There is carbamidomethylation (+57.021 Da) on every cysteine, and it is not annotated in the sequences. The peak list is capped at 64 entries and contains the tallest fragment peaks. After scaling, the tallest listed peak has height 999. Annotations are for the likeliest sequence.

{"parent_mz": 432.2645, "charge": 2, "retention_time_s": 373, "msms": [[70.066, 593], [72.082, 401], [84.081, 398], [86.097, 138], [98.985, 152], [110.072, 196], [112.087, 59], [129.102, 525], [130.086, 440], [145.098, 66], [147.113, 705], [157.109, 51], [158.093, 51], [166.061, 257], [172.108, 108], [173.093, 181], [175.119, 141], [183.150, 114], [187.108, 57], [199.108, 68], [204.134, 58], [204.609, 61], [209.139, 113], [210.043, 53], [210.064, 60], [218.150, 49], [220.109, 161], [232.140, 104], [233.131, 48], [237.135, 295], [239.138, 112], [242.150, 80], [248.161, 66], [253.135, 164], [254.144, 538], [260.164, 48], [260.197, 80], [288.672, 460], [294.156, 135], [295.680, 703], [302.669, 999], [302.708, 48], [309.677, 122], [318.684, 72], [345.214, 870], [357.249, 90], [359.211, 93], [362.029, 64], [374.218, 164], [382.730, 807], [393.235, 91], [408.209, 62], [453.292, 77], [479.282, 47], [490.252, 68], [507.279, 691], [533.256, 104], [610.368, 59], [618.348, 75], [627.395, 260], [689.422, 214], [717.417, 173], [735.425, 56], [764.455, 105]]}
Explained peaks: [(147.113, "y1"), (260.197, "y2"), (357.249, "y3"), (627.395, "y5"), (764.455, "y6"), (382.730, "y6^2"), (237.135, "b2"), (393.235, "b3"), (507.279, "b4"), (254.144, "b4^2"), (302.669, "b5^2"), (717.417, "b6"), (359.211, "b6^2"), (129.102, "y1-H2O"), (130.086, "y1-NH3"), (610.368, "y5-NH3"), (374.218, "y6-NH3^2"), (490.252, "b4-NH3"), (294.156, "b5-NH3^2"), (209.139, "a2"), (479.282, "a4"), (689.422, "a6"), (408.209, "HRN internal"), (70.066, "Imm-P"), (72.082, "Imm-V"), (84.081, "Imm-K-NH3"), (86.097, "Imm-L/I"), (110.072, "Imm-H"), (112.087, "Imm-R-NH3")]
Best match: VHRNPLK (0.99)
Monoisotopic mass: 862.5137 Da
Share of listed intensity explained: 63%
Bond coverage: 6 of 6
From protein: Large ribosomal subunit protein uL4 (rpl-4, O02056)
Residues: 314-320
Species: Caenorhabditis elegans

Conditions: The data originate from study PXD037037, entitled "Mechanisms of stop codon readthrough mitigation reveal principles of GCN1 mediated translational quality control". The study covers Caenorhabditis elegans and Homo sapiens. The sample was digested using trypsin. Recorded with HCD fragmentation (instrument: Q Exactive HF).